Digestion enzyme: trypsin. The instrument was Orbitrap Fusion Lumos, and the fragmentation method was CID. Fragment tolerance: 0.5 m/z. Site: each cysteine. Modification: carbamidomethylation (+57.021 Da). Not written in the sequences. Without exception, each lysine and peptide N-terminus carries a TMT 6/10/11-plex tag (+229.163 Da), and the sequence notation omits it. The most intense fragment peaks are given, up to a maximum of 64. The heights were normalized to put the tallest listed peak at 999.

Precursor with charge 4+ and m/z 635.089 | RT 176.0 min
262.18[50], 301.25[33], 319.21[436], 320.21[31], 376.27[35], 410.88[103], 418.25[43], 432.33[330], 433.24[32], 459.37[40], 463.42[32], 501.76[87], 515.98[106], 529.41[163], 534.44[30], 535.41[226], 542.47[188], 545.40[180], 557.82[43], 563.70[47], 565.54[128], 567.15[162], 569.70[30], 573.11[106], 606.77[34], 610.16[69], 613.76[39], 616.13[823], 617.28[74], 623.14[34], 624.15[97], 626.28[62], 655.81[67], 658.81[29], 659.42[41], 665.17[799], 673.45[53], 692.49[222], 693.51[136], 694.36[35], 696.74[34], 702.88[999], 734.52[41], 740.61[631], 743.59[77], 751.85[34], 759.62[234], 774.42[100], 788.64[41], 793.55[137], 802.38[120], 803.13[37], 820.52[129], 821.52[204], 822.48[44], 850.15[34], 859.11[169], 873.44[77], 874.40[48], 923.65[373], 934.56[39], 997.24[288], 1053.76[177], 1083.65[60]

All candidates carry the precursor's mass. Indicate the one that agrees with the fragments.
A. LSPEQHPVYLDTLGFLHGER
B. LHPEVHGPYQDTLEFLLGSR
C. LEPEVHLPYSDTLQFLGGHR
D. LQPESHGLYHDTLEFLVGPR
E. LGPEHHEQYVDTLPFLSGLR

B = LHPEVHGPYQDTLEFLLGSR. The b and y ion matches total 3 for A, 25 for B, 9 for C, 4 for D and 12 for E.

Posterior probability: 0.99
Fragment matches:
702.88 b16+++
616.13 b14+++
665.17 b15+++
740.61 b17+++
319.21 y3
923.65 b14++
432.33 y4
997.24 b15++
759.62 b18+++
535.41 b12+++
692.49 y6
821.52 y7
545.40 y5
1053.76 b16++
859.11 b13++
793.55 b12-H2O++
802.38 b12++
501.76 b11+++
262.18 y2
822.48 y7 iso1
934.56 y8
751.85 b11++
301.25 y3-H2O
433.24 y4 iso1